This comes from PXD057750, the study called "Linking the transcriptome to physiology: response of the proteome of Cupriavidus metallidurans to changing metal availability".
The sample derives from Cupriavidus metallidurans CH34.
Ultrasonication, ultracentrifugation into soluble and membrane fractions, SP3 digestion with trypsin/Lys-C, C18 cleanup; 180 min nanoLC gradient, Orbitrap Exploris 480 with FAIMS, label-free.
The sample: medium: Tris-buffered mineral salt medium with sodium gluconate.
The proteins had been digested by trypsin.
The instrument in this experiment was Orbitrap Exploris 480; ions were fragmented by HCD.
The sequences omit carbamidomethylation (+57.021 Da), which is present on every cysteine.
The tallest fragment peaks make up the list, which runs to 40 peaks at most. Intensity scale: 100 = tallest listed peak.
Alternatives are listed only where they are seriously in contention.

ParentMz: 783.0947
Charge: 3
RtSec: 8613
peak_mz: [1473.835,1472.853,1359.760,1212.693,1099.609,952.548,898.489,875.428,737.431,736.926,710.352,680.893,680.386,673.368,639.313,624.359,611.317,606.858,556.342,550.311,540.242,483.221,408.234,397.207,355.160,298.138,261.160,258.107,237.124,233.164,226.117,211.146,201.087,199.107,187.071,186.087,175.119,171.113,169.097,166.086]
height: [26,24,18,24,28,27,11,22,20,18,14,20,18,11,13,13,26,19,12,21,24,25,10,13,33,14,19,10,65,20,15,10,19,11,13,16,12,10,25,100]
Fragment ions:
y(1): 166.086
internal PA: 169.097
internal AV: 171.113
internal QG: 186.087
internal DA: 187.071
internal EA: 201.087
internal LP: 211.146
internal PAG: 226.117
internal FL-CO: 233.164
y(2): 237.124
internal EQ: 258.107
internal FL: 261.160
internal PEA: 298.138
internal PAGE: 355.160
internal PEAV: 397.207
internal PAGEQ: 483.221
internal PAGEQG: 540.242
b(10)++: 550.311
b(5): 556.342
b(11)++: 606.858
b(12)++: 680.386
b(12)++ iso1: 680.893
b(13)++: 736.926
b(13)++ iso1: 737.431
y(9): 875.428
b(9): 952.548
b(10): 1099.609
b(11): 1212.693
b(12): 1359.760
b(13): 1472.853
Match: IKDAKPEAVFLFLPAGEQGVAF
Confidence: probable
Competing matches: nothing close
Theoretical neutral mass: 2346.2624 Da
Precursor mass error: -0.0 ppm
Intensity explained: 83%
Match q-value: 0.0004
Protein: ABC transporter substrate binding protein (Rmet_4775, Q1LDY9)
Organism: Cupriavidus metallidurans
Measured neutral mass: 2346.262 Da
Termini: one end was not made by the enzyme
Residues whose order the peaks leave open: I1-K5, P6-V9, P14-V20